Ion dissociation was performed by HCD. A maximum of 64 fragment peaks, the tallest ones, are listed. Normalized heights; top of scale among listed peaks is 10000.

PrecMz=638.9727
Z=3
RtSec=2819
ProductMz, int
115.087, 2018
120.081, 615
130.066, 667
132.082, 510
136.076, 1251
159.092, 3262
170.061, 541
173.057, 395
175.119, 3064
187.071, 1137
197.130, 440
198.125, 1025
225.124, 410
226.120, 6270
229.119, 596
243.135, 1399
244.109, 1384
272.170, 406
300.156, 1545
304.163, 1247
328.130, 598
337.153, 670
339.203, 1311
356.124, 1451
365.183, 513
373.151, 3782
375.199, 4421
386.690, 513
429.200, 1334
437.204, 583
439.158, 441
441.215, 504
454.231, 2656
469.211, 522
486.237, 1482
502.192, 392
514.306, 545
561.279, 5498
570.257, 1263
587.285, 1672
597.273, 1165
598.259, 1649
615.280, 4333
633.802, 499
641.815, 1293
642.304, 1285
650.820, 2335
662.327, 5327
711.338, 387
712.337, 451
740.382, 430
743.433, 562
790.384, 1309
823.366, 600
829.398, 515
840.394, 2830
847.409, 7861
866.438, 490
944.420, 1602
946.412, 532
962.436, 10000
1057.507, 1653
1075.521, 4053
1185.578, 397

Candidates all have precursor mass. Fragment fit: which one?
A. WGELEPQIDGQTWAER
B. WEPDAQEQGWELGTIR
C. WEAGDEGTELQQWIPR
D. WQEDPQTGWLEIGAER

A, which is WGELEPQIDGQTWAER.

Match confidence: 0.99
Annotation: [(175.119, "y1"), (304.163, "y2"), (375.199, "y3"), (561.279, "y4"), (662.327, "y5"), (790.384, "y6"), (847.409, "y7"), (962.436, "y8"), (1075.521, "y9"), (650.820, "y11^2+"), (244.109, "b2"), (373.151, "b3"), (486.237, "b4"), (615.280, "b5"), (712.337, "b6"), (840.394, "b7"), (386.690, "y6-H2O^2+"), (829.398, "y7-H2O"), (944.420, "y8-H2O"), (1057.507, "y9-H2O"), (1185.578, "y10-H2O"), (641.815, "y11-H2O^2+"), (642.304, "y11-NH3^2+"), (597.273, "b5-H2O"), (823.366, "b7-NH3"), (587.285, "a5"), (173.057, "DG internal"), (187.071, "GE internal"), (198.125, "PQ-CO internal"), (225.124, "EL-H2O internal"), (226.120, "PQ internal"), (229.119, "ID internal"), (243.135, "EL internal"), (300.156, "GEL internal"), (339.203, "PQI internal"), (429.200, "GELE internal"), (454.231, "PQID internal"), (159.092, "W immonium")]